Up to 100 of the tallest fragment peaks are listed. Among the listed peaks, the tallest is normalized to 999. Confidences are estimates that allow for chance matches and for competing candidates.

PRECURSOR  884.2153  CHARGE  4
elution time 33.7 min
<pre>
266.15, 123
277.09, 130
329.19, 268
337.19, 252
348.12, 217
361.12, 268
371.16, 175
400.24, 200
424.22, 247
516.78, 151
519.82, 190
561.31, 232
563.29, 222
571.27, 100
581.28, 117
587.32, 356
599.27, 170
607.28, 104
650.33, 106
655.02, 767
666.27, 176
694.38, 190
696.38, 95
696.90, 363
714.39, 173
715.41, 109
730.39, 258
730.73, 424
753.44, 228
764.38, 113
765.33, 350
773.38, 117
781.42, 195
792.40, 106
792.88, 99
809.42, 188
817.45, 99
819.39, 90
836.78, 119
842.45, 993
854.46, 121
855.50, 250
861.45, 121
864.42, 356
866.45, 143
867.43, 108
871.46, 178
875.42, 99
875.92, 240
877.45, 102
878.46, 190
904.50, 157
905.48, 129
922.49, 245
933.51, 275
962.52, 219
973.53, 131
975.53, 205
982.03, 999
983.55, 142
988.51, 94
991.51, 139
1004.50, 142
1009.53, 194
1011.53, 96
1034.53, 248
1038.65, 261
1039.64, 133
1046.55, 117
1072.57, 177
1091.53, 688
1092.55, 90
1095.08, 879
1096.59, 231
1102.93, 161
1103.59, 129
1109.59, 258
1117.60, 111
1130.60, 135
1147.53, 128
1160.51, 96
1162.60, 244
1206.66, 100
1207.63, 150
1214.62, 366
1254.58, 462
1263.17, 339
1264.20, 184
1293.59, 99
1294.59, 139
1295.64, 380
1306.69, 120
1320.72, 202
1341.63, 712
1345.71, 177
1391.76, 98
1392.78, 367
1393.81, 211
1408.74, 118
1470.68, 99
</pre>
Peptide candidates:
1) VEPDASPLISPPAAPEPSASDLPQEPLLKPLSDR [probable]
Molecular formula: C157H253N39O53; Calculated monoisotopic mass: 3532.8301 Da; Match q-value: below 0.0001; Taxon: Myxococcus xanthus; Observed mass: 3532.832 Da; Order not shown by the fragments: V1-S6, P7-L8, P12-A13, S18-A19, S20-D21, P23-E25, P26-L28, P30-R34
Explained peaks:
  266.15 PPA internal
  337.19 PPAA internal
  371.16 PDAS internal
  519.82 y9++
  563.29 PPAAPE internal
  571.27 a6+
  587.32 y5+
  599.27 b6+
  655.02 y18+++
  696.90 y12++
  715.41 y6+
  730.39 y20+++
  730.73 y20+++ iso1
  753.44 y13++
  809.42 b8+
  842.45 y24+++
  854.46 y15++
  871.46 y25+++
  904.50 b9-H2O+
  922.49 b9+
  933.51 y17++
  973.53 y18-NH3++
  982.03 y18++
  991.51 b10-H2O+
  1009.53 b10+
  1038.65 y9+
  1046.55 y19++
  1095.08 y20++
  1130.60 y21++
  1214.62 y23++
  1263.17 y24++
  1306.69 y25++
  1345.71 b14+
  1392.78 y12+

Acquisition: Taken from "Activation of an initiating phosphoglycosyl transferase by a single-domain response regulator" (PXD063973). Sample organism: Myxococcus xanthus DK 1622. Conditions of this sample: strain: DK1622 background; material: cells. Proteins were cut into peptides with trypsin. Fragmentation was carried out by HCD, with Orbitrap Exploris 480 as the instrument.